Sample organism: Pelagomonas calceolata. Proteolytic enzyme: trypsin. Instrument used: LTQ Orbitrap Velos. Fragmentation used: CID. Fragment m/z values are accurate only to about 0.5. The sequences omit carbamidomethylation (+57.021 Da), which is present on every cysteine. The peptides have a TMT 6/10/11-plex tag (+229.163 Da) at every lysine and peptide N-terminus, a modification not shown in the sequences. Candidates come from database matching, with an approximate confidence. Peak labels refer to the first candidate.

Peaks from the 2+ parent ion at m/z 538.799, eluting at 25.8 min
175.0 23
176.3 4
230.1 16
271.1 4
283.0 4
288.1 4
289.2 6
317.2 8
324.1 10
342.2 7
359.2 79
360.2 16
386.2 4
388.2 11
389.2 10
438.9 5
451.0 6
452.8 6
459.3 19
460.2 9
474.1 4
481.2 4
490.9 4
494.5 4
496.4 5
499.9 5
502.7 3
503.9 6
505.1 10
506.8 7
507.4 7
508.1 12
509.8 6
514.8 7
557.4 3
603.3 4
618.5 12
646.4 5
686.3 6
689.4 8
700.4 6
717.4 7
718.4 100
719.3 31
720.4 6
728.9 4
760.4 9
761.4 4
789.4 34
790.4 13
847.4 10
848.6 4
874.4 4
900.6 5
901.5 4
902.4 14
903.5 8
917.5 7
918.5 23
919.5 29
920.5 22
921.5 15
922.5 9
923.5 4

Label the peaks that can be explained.
175.0 y1 +R
288.1 y2 +I
359.2 y3 +A
618.5 y6 +GSD
689.4 y7 +A
760.4 y8 +A
317.2 b1 +S
388.2 b2 +A
459.3 b3 +A
603.3 b5 +GS
718.4 b6 +D
789.4 b7 +A
902.4 b8 +I
271.1 y2-NH3
342.2 y3-NH3
700.4 b6-H2O
289.2 a1
719.3 b6 isotope
790.4 b7 isotope
903.5 b8 isotope

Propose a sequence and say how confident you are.
1. SAAGSDAIR: very strong, 99%

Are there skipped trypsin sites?
Zero.

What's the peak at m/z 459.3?
mz=459.3; ion=b3; description=the first 3 residues (SAA), charge 1+